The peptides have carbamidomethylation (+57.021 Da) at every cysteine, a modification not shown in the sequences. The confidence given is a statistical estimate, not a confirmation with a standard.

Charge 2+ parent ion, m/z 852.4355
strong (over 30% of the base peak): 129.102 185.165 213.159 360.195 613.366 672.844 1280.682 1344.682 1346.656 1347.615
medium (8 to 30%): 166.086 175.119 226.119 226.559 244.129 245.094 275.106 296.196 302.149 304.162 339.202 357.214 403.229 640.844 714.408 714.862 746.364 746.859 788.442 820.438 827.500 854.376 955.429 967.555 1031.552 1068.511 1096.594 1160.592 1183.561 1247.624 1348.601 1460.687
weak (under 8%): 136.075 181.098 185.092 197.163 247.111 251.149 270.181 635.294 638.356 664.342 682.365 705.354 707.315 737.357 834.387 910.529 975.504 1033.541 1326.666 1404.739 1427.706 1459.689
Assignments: 175.12 is y1; 185.09 is internal PS; 185.17 is a2; 213.16 is b2; 245.09 is internal M[Oxidation]P; 247.11 is internal VM[Oxidation]; 296.20 is b3-CH4SO; 304.16 is y2; 360.20 is b3; 403.23 is y3; 613.37 is y5; 640.84 is y12-CH4SO²⁺; 672.84 is y12²⁺; 714.41 is y6; 737.36 is y13-H2O²⁺; 746.36 is y13²⁺; 746.86 is y13²⁺+i; 820.44 is precursor-CH4SO²⁺; 827.50 is y7; 910.53 is y8-CH4SO; 967.56 is y9-CH4SO; 1031.55 is y9; 1096.59 is y10-CH4SO; 1160.59 is y10; 1247.62 is y11; 1280.68 is y12-CH4SO; 1326.67 is y12-H2O; 1344.68 is y12
Assignment: IVM[Oxidation]PSEGM[Oxidation]LTPIVER
Certainty: 99%
Mods: oxidation on M3 and oxidation on M8 | Calculated mass: 1702.8634 Da | Backbone bonds with an ion: 11 of 14 | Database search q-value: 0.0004 | Source protein: DUF4912 domain-containing protein (Ferpe_1205, H9UCQ0) | Protein positions: 218-232 | Measured neutral mass: 1702.856 Da

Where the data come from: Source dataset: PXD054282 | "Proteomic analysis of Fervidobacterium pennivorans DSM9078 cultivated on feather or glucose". The sample was taken from Fervidobacterium pennivorans DSM 9078. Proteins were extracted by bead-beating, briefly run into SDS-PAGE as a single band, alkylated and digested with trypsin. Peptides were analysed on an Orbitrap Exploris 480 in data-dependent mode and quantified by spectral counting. The proteins had been digested by trypsin. Note that the instrument was Orbitrap Exploris 480.